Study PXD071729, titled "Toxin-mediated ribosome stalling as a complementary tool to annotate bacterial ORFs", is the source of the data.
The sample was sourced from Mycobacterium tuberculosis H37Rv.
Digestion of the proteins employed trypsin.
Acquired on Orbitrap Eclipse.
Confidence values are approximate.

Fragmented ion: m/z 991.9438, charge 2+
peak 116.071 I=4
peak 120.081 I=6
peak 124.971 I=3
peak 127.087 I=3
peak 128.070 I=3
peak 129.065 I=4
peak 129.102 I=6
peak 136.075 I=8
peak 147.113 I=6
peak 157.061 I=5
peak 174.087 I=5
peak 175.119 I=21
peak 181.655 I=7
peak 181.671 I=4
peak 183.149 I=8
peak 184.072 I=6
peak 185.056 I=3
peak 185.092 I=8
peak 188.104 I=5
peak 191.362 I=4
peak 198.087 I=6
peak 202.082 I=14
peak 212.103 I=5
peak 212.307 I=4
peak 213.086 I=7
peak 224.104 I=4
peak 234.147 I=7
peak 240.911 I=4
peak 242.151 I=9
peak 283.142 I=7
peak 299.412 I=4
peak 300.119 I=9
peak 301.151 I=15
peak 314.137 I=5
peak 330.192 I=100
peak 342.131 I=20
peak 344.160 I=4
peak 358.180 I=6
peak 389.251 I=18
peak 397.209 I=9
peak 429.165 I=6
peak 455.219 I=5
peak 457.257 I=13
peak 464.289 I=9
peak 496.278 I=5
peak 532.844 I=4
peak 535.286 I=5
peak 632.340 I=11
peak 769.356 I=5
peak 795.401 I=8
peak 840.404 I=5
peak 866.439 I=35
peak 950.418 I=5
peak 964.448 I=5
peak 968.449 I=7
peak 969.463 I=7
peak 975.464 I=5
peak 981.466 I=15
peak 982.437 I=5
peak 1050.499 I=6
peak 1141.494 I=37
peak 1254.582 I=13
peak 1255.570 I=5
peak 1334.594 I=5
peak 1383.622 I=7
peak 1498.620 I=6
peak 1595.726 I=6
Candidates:
1. NSVSPDEIC(cam)DAYGADTLR: 99%
Modified residues: carbamidomethylation on C9
Precursor mass error: +2.2 ppm
Matched intensity: 43%
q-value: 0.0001
From protein: Leucine--tRNA ligase (leuS, P9WFV1)
Taxon: Mycobacterium tuberculosis
Neutral mass: 1981.873 Da
Order not shown by the fragments: N1-S2, S4-D6, G13-D15, T16-L17
Fragment matches:
136.075,immonium Y
174.087,a2
175.119,y1
184.072,b2-H2O
185.056,b2-NH3
202.082,b2
283.142,b3-H2O
300.119,SPD internal
301.151,b3
342.131,PDE internal
389.251,y3
429.165,SPDE internal
632.340,y6
795.401,y7
866.439,y8
964.448,y9-NH3
981.466,y9
1141.494,y10
1254.582,y11
1383.622,y12